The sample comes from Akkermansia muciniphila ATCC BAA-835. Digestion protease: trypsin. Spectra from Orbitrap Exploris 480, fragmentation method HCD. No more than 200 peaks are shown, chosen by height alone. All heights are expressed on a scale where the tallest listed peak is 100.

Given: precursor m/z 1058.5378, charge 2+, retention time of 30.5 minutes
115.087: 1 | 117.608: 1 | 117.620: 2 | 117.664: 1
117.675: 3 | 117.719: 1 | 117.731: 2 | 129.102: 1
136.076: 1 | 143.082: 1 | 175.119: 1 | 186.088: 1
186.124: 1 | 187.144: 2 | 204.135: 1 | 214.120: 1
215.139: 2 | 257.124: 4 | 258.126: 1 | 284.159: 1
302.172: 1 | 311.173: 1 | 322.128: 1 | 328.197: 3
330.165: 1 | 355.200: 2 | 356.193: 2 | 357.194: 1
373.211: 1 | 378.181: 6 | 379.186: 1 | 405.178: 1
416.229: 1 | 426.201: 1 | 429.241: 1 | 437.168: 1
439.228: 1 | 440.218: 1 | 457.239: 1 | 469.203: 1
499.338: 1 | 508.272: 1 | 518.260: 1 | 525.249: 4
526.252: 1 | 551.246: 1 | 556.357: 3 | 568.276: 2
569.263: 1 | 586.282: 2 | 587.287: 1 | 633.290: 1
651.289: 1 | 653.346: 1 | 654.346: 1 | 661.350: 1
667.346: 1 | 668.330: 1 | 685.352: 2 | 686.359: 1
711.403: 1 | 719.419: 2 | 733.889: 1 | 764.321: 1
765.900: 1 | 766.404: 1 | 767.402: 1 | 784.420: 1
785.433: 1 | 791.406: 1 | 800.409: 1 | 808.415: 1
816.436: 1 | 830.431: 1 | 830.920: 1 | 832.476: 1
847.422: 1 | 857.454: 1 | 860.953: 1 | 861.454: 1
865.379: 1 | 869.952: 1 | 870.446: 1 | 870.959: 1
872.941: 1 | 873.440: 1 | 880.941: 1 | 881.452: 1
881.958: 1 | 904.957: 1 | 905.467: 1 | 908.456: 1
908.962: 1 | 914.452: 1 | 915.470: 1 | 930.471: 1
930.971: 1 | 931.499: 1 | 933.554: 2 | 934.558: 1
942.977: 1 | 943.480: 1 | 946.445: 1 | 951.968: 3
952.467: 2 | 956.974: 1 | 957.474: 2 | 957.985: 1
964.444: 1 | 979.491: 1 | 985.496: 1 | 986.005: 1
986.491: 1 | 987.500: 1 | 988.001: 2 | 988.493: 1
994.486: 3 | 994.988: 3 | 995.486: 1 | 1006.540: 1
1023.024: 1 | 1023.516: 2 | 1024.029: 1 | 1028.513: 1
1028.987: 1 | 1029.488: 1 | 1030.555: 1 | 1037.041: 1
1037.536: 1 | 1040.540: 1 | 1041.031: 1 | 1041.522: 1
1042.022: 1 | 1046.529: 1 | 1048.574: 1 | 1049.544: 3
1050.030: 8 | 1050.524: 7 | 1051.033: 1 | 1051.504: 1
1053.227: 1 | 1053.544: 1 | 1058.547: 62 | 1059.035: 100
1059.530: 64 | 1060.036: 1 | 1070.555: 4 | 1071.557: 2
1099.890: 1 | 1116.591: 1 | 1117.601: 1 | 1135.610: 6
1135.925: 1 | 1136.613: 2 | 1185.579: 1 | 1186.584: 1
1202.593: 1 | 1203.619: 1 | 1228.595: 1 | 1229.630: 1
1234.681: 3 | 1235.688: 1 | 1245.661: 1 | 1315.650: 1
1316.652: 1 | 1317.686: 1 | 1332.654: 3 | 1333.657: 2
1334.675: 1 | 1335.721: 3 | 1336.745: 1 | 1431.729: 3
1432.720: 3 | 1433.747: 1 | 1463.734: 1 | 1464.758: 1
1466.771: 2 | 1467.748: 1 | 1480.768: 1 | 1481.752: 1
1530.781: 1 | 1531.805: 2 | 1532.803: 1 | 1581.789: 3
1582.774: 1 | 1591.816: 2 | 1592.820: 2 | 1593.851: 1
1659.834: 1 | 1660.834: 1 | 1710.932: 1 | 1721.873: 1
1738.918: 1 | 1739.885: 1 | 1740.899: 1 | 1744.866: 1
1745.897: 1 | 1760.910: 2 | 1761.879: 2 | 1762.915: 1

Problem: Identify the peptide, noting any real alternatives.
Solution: AANVTEVVFDRGGFKFC[Propionamide]GK (very likely)

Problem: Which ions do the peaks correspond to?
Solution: y2 = 204.14 | y3 = 378.18 | y4 = 525.25 | y5 = 653.35 | y6 = 800.41 | y8 = 914.45 | y9 = 1070.56 | y10 = 1185.58 | y11 = 1332.65 | y12 = 1431.73 | y13 = 1530.78 | y13^2 = 765.90 | y14 = 1659.83 | y14^2 = 830.43 | y15 = 1760.91 | y15^2 = 880.94 | y16^2 = 930.47 | y17^2 = 987.50 | y18^2 = 1023.02 | b2 = 143.08 | b3 = 257.12 | b4 = 356.19 | b5 = 457.24 | b6 = 586.28 | b7 = 685.35 | b8 = 784.42 | b9 = 931.50 | b10 = 1046.53 | b11 = 1202.59 | b13 = 1316.65 | b14 = 1463.73 | b15 = 1591.82 | b16 = 1738.92 | b16^2 = 869.95 | b17^2 = 956.97 | b18^2 = 985.50 | y1-H2O = 129.10 | y2-H2O = 186.12 | y9-NH3 = 1053.54 | y11-NH3 = 1315.65 | b5-H2O = 439.23 | b5-NH3 = 440.22 | b6-H2O = 568.28 | b6-NH3 = 569.26 | b7-H2O = 667.35 | b7-NH3 = 668.33 | b8-H2O = 766.40 | b10-H2O = 1028.51 | b16-NH3 = 1721.87 | b16-H2O^2 = 860.95 | a2 = 115.09 | a4 = 328.20 | prec-H2O^2 = 1049.54 | prec-NH3^2 = 1050.03 | int AN = 186.09 | int NV = 214.12 | int VTE = 330.17 | b3+i = 258.13 | b4+i = 357.19 | y3+i = 379.19 | y4+i = 526.25 | b6+i = 587.29 | y5+i = 654.35 | b7+i = 686.36 | b8-H2O+i = 767.40 | b16-H2O^2+i = 861.45 | b16^2+i = 870.45 | y16^2+i = 930.97 | b17^2+i = 957.47 | b18^2+i = 986.01 | y17^2+i = 988.00 | prec-NH3^2+i = 1050.52 | prec-NH3^2+2i = 1051.03 | y9+i = 1071.56 | y10+i = 1186.58 | y11+i = 1333.66 | y12+i = 1432.72 | b15+i = 1592.82 | y14+i = 1660.83

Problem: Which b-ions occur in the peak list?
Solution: b2, b3, b4, b5, b6, b7, b8, b9, b10, b11, b13, b14, b15, b16, b17 and b18.